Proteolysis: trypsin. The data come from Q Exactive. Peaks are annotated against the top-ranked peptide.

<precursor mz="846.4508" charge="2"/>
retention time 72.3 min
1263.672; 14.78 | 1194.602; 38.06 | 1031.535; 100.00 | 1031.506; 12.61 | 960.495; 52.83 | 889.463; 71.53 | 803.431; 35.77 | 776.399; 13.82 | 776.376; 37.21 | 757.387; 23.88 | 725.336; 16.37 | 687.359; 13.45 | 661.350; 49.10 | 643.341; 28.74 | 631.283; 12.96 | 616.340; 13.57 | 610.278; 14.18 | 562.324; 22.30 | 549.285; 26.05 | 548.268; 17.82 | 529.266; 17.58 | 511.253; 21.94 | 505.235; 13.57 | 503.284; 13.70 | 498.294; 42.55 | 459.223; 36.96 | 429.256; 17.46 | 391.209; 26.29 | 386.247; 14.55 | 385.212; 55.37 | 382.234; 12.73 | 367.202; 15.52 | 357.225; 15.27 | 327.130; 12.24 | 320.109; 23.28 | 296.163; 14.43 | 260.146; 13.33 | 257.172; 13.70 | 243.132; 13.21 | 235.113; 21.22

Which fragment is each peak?
y4 503.284
y7 776.376
y8 889.463
y9 960.495
y11 1194.602
b4 385.212
b5 498.294
b6 661.350
b8 803.431
b10 1031.535
b4-H2O 367.202
b6-H2O 643.341
LE internal 243.132

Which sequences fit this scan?
AALELYAALDSALDQK (confidence 99%)

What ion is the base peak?
The ion b10 accounts for m/z 1031.535: the first 10 residues (AALELYAALD), charge 1+.

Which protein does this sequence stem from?
ATP synthase F1 complex delta/epsilon subunit N-terminal domain-containing protein (CHLRE_11g467707v5, A8J9X1), residues 186 to 201.

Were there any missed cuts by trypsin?
None.

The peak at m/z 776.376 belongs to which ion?
Identity of m/z 776.376: y7 - the last 7 residues (DSALDQK), charge 1+.